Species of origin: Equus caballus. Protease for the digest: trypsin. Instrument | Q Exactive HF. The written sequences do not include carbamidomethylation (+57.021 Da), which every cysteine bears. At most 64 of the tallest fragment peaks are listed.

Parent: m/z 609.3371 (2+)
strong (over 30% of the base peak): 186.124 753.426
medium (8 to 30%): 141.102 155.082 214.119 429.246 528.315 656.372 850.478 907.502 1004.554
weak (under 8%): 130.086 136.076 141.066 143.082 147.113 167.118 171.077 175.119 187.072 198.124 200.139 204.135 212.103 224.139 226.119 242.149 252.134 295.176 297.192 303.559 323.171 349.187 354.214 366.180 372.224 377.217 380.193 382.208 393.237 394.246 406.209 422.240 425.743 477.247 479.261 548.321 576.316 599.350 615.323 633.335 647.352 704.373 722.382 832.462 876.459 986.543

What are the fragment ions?
147.11: y1; 204.14: y2; 429.25: y4; 155.08: b2; 252.13: b3; 406.21: b5; 477.25: b6; 633.34: b8; 130.09: y1-NH3; 186.12: y2-H2O; 615.32: b8-H2O; 224.14: a3

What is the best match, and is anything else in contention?
GPPGPAGVVGPQGK
Probability correct: 0.98

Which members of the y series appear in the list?
y1, y2 and y4.

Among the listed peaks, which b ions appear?
b2, b3, b5, b6 and b8.

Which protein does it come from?
Collagen type V alpha 3 chain (COL5A3, A0A9L0S3F4), residues 913 to 926.